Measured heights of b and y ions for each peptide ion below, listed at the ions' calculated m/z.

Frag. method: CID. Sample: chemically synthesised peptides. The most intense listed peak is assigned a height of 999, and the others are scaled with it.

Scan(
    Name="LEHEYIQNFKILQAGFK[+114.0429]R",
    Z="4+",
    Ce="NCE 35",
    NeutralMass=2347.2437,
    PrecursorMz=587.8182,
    msms=[(175.119, 30, "y1"), (209.132, 10, "y2++"), (231.466, 30, "y5+++"), (243.134, 90, "b2"), (255.121, 20, "b4++"), (274.152, 10, "y6+++"), (282.666, 150, "y3++"), (311.177, 200, "y4++"), (311.847, 30, "y7+++"), (336.653, 30, "b5++"), (346.696, 180, "y5++"), (380.193, 130, "b3"), (392.240, 30, "y9+++"), (393.195, 80, "b6++"), (410.725, 50, "y6++"), (417.257, 360, "y2"), (434.887, 60, "b10+++"), (441.263, 40, "y10+++"), (457.224, 310, "b7++"), (467.267, 80, "y7++"), (472.582, 130, "b11+++"), (479.277, 50, "y11+++"), (509.235, 140, "b4"), (510.277, 190, "b12+++"), (514.246, 180, "b8++"), (521.963, 120, "y12+++"), (523.809, 140, "y8++"), (552.963, 400, "b13+++"), (559.658, 869, "y13+++"), (564.325, 519, "y3"), (576.642, 270, "b14+++"), (595.649, 40, "b15+++"), (614.012, 100, "y14+++"), (621.347, 999, "y4"), (644.672, 220, "b16+++"), (651.828, 110, "b10++"), (657.027, 70, "y15+++"), (661.391, 270, "y10++"), (672.299, 300, "b5"), (692.384, 989, "y5"), (702.713, 450, "y16+++"), (708.370, 360, "b11++"), (718.412, 589, "y11++"), (725.385, 50, "b17+++"), (745.727, 719, "y17+++"), (764.912, 739, "b12++"), (782.441, 240, "y12++"), (785.383, 300, "b6"), (820.442, 150, "y6"), (828.941, 639, "b13++"), (838.983, 30, "y13++"), (864.459, 250, "b14++"), (892.970, 270, "b15++"), (913.441, 100, "b7"), (933.526, 70, "y7"), (966.504, 50, "b16++"), (1027.484, 50, "b8"), (1046.611, 30, "y8"), (1118.087, 10, "y17++"), (1174.553, 70, "b9")]
)

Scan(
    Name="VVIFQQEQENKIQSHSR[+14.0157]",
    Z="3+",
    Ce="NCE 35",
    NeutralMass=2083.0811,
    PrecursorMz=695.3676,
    msms=[(199.144, 20, "b2"), (276.167, 20, "y2"), (312.228, 40, "b3"), (371.204, 10, "y6++"), (413.226, 20, "y3"), (435.251, 20, "y7++"), (459.297, 20, "b4"), (492.273, 30, "y8++"), (500.258, 80, "y4"), (556.794, 30, "y9++"), (587.355, 30, "b5"), (620.823, 60, "y10++"), (628.316, 90, "y5"), (672.351, 30, "b11++"), (685.345, 80, "y11++"), (715.414, 20, "b6"), (728.893, 20, "b12++"), (741.400, 120, "y6"), (749.374, 190, "y12++"), (813.403, 220, "y13++"), (844.456, 110, "b7"), (869.495, 100, "y7"), (886.937, 809, "y14++"), (904.968, 10, "b15++"), (943.479, 999, "y15++"), (948.484, 20, "b16++"), (972.515, 10, "b8"), (993.014, 40, "y16++"), (1101.557, 10, "b9"), (1215.600, 10, "b10")]
)

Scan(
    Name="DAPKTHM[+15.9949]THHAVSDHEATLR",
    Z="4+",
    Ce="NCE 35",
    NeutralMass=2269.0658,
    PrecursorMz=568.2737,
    msms=[(175.119, 57, "y1"), (363.698, 428, "y6++"), (389.251, 171, "y3"), (412.219, 200, "b4"), (458.229, 86, "y12+++"), (460.288, 771, "y4"), (464.728, 86, "y8++"), (491.911, 57, "y13+++"), (513.267, 200, "b5"), (514.262, 171, "y9++"), (515.569, 86, "b14+++"), (540.923, 285, "y14+++"), (549.781, 257, "y10++"), (561.255, 114, "b15+++"), (586.767, 200, "b10++"), (589.330, 685, "y5"), (604.269, 685, "b16+++"), (618.310, 257, "y11++"), (620.292, 571, "y16+++"), (622.285, 143, "b11++"), (627.948, 200, "b17+++"), (650.326, 86, "b6"), (661.631, 57, "b18+++"), (662.990, 228, "y17+++"), (671.820, 57, "b12++"), (686.839, 57, "y12++"), (695.341, 999, "y18+++"), (715.336, 114, "b13++"), (726.389, 86, "y6"), (737.363, 86, "y13++"), (772.849, 714, "b14++"), (810.881, 29, "y14++"), (841.416, 114, "y7"), (898.409, 29, "b8"), (928.448, 57, "y8"), (929.934, 29, "y16++"), (1027.517, 57, "y9"), (1035.468, 29, "b9")]
)

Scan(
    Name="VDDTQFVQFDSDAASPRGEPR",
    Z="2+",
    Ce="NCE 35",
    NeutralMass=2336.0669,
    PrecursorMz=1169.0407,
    msms=[(458.236, 40, "y4"), (559.236, 10, "b5"), (571.781, 60, "y11++"), (706.304, 50, "b6"), (711.390, 40, "y6"), (766.858, 10, "y14++"), (798.422, 20, "y7"), (805.373, 60, "b7"), (816.392, 30, "y15++"), (869.459, 20, "y8"), (889.926, 30, "y16++"), (933.431, 30, "b8"), (940.496, 579, "y9"), (1004.480, 999, "y18++"), (1055.523, 20, "y10"), (1061.993, 829, "y19++"), (1080.500, 30, "b9"), (1081.985, 10, "b20++"), (1119.506, 10, "y20++"), (1142.555, 480, "y11"), (1195.527, 50, "b10"), (1257.582, 20, "y12"), (1397.586, 50, "b12"), (1404.650, 20, "y13"), (1879.846, 20, "b17")]
)

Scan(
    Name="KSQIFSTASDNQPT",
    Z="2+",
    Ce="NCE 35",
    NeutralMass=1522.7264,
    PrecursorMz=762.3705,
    msms=[(217.118, 100, "y2"), (344.193, 10, "b3"), (345.177, 20, "y3"), (457.277, 110, "b4"), (459.220, 30, "y4"), (533.264, 20, "b10++"), (574.247, 40, "y5"), (590.286, 40, "b11++"), (604.345, 230, "b5"), (654.315, 340, "b12++"), (661.279, 170, "y6"), (691.377, 130, "b6"), (702.841, 300, "b13++"), (732.316, 250, "y7"), (792.425, 120, "b7"), (833.364, 70, "y8"), (863.462, 240, "b8"), (920.396, 160, "y9"), (950.494, 80, "b9"), (1065.521, 60, "b10"), (1067.464, 140, "y10"), (1179.564, 90, "b11"), (1180.548, 70, "y11"), (1307.623, 999, "b12"), (1308.607, 789, "y12")]
)

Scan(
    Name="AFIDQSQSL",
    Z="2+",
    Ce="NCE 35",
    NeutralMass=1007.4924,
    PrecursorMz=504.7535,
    msms=[(219.134, 350, "y2"), (332.197, 210, "b3"), (347.193, 80, "y3"), (434.225, 849, "y4"), (447.224, 140, "b4"), (562.283, 90, "y5"), (575.282, 999, "b5"), (662.314, 70, "b6"), (677.310, 300, "y6"), (790.373, 370, "b7"), (877.405, 190, "b8")]
)

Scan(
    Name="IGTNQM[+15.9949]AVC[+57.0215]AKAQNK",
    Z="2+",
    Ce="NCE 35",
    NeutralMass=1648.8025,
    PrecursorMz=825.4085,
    msms=[(261.156, 250, "y2"), (272.160, 36, "b3"), (386.203, 71, "b4"), (389.214, 178, "y3"), (460.251, 856, "y4"), (495.263, 36, "y9++"), (514.262, 178, "b5"), (568.781, 71, "y10++"), (588.346, 678, "y5"), (631.305, 107, "b12++"), (632.810, 107, "y11++"), (659.383, 606, "y6"), (661.297, 178, "b6"), (689.832, 606, "y12++"), (695.334, 71, "b13++"), (732.334, 250, "b7"), (740.356, 714, "y13++"), (752.356, 963, "b14++"), (768.867, 999, "y14++"), (819.414, 571, "y7"), (831.403, 285, "b8"), (918.483, 785, "y8"), (989.520, 928, "y9"), (991.434, 285, "b9"), (1062.471, 214, "b10"), (1136.555, 464, "y10"), (1190.566, 606, "b11"), (1261.603, 357, "b12"), (1264.614, 143, "y11"), (1378.657, 71, "y12"), (1389.661, 500, "b13"), (1503.704, 36, "b14"), (1536.726, 71, "y14")]
)

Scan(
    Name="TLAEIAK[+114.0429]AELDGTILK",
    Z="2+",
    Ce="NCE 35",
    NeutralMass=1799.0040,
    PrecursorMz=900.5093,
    msms=[(260.197, 30, "y2"), (286.176, 20, "b3"), (373.281, 50, "y3"), (415.219, 120, "b4"), (456.761, 30, "b8++"), (474.329, 70, "y4"), (480.274, 20, "y9++"), (528.303, 180, "b5"), (531.350, 480, "y5"), (599.340, 100, "b6"), (601.343, 60, "y10++"), (635.338, 40, "b11++"), (636.862, 50, "y11++"), (646.377, 290, "y6"), (663.849, 30, "b12++"), (693.404, 120, "y12++"), (714.372, 30, "b13++"), (757.925, 200, "y13++"), (759.461, 290, "y7"), (770.914, 80, "b14++"), (793.443, 400, "y14++"), (827.457, 60, "b15++"), (841.478, 490, "b7"), (849.985, 80, "y15++"), (888.504, 420, "y8"), (912.515, 120, "b8"), (959.541, 999, "y9"), (1041.557, 140, "b9"), (1154.642, 190, "b10"), (1201.679, 430, "y10"), (1269.668, 300, "b11"), (1272.716, 769, "y11"), (1326.690, 50, "b12"), (1385.800, 210, "y12"), (1427.738, 90, "b13"), (1514.842, 20, "y13"), (1540.822, 90, "b14"), (1585.880, 40, "y14"), (1653.906, 90, "b15")]
)

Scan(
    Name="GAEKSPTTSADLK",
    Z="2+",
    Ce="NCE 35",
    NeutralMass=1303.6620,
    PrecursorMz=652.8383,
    msms=[(258.108, 70, "b3"), (260.197, 200, "y2"), (368.198, 50, "y7++"), (375.224, 30, "y3"), (386.203, 160, "b4"), (446.261, 10, "y4"), (473.235, 270, "b5"), (523.243, 20, "b11++"), (524.288, 200, "y10++"), (533.293, 50, "y5"), (570.288, 20, "b6"), (579.786, 110, "b12++"), (588.809, 80, "y11++"), (624.328, 10, "y12++"), (634.341, 60, "y6"), (671.336, 20, "b7"), (735.388, 40, "y7"), (772.384, 20, "b8"), (832.441, 999, "y8"), (859.416, 10, "b9"), (919.473, 979, "y9"), (930.453, 30, "b10"), (1045.480, 549, "b11"), (1047.568, 80, "y10"), (1158.564, 110, "b12"), (1176.611, 30, "y11")]
)